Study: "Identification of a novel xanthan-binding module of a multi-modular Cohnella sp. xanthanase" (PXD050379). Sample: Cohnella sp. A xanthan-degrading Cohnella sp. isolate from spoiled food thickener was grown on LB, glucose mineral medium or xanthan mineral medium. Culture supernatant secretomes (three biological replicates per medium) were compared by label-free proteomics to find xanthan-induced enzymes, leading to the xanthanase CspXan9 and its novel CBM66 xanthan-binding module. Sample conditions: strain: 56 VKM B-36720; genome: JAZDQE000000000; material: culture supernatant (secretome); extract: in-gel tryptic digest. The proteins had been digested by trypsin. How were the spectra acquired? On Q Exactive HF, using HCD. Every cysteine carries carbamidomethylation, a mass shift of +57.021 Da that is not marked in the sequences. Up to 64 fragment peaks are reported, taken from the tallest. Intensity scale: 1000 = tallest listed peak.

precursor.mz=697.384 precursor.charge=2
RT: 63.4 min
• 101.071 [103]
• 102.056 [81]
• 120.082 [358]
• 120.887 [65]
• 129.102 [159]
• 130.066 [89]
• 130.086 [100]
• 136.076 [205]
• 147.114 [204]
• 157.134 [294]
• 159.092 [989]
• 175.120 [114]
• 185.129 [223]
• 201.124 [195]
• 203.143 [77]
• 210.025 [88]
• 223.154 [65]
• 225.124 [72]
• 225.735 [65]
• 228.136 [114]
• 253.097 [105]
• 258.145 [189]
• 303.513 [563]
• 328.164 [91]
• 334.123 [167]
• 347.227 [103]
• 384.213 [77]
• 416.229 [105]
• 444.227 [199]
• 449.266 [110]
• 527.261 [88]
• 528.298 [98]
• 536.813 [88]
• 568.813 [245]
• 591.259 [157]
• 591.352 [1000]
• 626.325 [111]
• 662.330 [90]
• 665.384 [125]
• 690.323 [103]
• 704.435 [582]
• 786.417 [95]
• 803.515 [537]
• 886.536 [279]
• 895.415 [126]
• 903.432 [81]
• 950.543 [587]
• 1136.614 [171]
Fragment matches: 147.114: y_1, 347.227: y_3, 591.352: y_5, 704.435: y_6, 803.515: y_7, 950.543: y_8, 1136.614: y_9, 568.813: y_9++, 258.145: b_3, 444.227: b_4, 591.259: b_5, 690.323: b_6, 129.102: y_1-H2O, 130.086: y_1-NH3, 886.536: y_8-CH4SO, 536.813: y_9-CH4SO++, 527.261: b_5-CH4SO, 416.229: a_4, 662.330: a_6, 665.384: precursor-CH4SO++, 201.124: internal TV, 334.123: internal WM[+15.9949], 120.082: imm. F, 159.092: imm. W
Candidates, best first: {"SGLWM[+15.9949]VLPFTVK": 0.99}
Mods: oxidation on M5
Elemental formula: C67H104N14O16S
Calculated monoisotopic mass: 1392.7475 Da
Matched intensity: 69%
Backbone bonds with an ion: 7 of 11
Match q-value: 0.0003
Observed mass: 1392.753 Da
Residues the ladder does not order: S1-L3, P8-F9, T10-V11